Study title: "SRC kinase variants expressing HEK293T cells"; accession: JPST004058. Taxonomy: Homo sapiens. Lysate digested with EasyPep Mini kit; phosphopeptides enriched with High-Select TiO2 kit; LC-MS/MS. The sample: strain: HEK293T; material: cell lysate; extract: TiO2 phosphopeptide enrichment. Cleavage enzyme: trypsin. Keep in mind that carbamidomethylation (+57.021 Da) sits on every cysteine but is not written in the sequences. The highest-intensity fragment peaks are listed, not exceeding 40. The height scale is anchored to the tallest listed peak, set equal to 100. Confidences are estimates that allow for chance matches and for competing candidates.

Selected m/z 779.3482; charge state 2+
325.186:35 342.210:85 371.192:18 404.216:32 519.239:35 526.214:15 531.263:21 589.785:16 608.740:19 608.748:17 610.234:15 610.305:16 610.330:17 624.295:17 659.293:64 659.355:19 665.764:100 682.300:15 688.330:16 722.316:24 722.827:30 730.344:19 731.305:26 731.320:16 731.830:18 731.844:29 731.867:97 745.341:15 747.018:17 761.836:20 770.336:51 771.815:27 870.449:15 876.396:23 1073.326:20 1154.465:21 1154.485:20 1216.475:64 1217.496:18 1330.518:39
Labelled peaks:
mz,ion
404.216,y3 +QEK
519.239,y4 +D
876.396,y7 +EEV
1216.475,y9 +PY[Phospho]
608.740,y9++
1330.518,y10 +N
665.764,y10++
342.210,b3 +KVN
682.300,b5 +PY[Phospho]
1154.485,b9
325.186,b3-NH3
730.344,p-H3PO4++
770.336,p-H2O++
Peptide: KVNPY[Phospho]EEVDQEK (90%)
PTMs: phosphorylation on Y5
Molecular formula: C64H101N16O27P
Theoretical neutral mass: 1556.6760 Da
Precursor mass error: +3.8 ppm
Intensity explained: 45%
Bond coverage: 5 of 11
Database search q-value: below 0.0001
Residues whose order the peaks leave open: K1-V2, P4-Y5, E6-V8, Q10-K12